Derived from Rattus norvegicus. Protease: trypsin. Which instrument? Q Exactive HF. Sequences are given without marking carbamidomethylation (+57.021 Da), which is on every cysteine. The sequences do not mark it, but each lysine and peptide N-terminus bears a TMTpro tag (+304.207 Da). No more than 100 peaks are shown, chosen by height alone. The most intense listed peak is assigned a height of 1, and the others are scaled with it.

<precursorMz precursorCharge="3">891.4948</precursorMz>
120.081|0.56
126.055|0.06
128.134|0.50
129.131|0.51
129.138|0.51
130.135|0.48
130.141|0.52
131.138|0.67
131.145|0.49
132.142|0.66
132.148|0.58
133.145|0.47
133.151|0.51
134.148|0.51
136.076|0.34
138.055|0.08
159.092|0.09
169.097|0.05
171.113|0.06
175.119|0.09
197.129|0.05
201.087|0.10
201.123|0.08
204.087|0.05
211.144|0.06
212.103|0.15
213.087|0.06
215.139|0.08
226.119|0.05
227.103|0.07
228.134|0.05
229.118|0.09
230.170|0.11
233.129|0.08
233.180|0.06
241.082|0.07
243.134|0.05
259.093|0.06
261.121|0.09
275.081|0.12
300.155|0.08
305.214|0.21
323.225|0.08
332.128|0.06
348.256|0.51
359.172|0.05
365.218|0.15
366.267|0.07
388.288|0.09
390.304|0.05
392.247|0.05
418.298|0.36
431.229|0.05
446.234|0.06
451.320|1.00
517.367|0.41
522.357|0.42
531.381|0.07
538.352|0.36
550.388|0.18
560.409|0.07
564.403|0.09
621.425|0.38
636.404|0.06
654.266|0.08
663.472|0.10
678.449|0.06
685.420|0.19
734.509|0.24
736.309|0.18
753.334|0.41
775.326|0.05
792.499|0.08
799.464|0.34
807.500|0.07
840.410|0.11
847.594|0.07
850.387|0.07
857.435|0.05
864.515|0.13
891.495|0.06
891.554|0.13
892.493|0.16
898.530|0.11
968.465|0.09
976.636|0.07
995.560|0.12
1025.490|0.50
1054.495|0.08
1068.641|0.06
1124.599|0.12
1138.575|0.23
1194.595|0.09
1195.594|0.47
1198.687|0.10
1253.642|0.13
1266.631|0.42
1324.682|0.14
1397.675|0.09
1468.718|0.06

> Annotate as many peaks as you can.
mz,ion
451.320,y1
131.138,reporter ion
132.142,reporter ion
132.148,reporter ion
120.081,imm F
130.141,reporter ion
133.151,reporter ion
129.131,reporter ion
134.148,reporter ion
129.138,reporter ion
128.134,reporter ion
131.145,reporter ion
130.135,reporter ion
133.145,reporter ion
305.214,tag ion
550.388,y2
1324.682,b9
1253.642,b8
864.515,b5
1124.599,b7
995.560,b6
663.472,y3
300.155,int(LEG)
807.500,b4
1468.718,b11
891.495,parent^3+
678.449,b3

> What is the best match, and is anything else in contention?
FILEGMEEAGSVALEELVK (0.98)

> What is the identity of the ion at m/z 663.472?
The peak at m/z 663.472 belongs to y3, i.e. the last 3 residues (LVK), charge 1+.

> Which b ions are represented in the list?
b3, b4, b5, b6, b7, b8, b9 and b11.

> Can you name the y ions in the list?
y1, y2 and y3.

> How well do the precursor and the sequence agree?
Theoretical m/z = 891.4953, thus error = -0.5 ppm.